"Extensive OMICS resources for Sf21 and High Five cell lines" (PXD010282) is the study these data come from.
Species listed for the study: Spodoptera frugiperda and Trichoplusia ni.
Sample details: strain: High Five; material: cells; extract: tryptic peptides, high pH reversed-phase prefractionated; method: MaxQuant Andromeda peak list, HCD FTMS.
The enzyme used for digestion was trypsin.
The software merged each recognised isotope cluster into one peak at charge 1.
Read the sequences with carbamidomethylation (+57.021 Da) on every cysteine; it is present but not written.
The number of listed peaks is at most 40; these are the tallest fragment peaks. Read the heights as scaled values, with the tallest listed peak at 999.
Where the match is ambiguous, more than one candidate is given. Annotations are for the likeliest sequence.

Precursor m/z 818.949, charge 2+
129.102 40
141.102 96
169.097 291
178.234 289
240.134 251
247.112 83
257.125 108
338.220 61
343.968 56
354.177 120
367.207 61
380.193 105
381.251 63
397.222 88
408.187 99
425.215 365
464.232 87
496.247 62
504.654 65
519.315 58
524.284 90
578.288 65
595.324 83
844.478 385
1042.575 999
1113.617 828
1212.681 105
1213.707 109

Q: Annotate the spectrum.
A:
464.232: y4
844.478: y8
1042.575: y10 +PT
1113.617: y11 +A
1212.681: y12 +V
169.097: b2 +PA
240.134: b3 +A
354.177: b4 +N
425.215: b5 +A
524.284: b6 +V
595.324: b7 +A
129.102: y1-H2O
408.187: b5-NH3
578.288: b7-NH3
141.102: a2
397.222: a5
257.125: AAN internal
381.251: PALV internal

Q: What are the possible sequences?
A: PAANAVAPTPALVSETK, 99%

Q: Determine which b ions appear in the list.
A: b2, b3, b4, b5, b6 and b7.

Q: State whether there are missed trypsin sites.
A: None.

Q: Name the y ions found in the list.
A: y4, y8, y10, y11 and y12.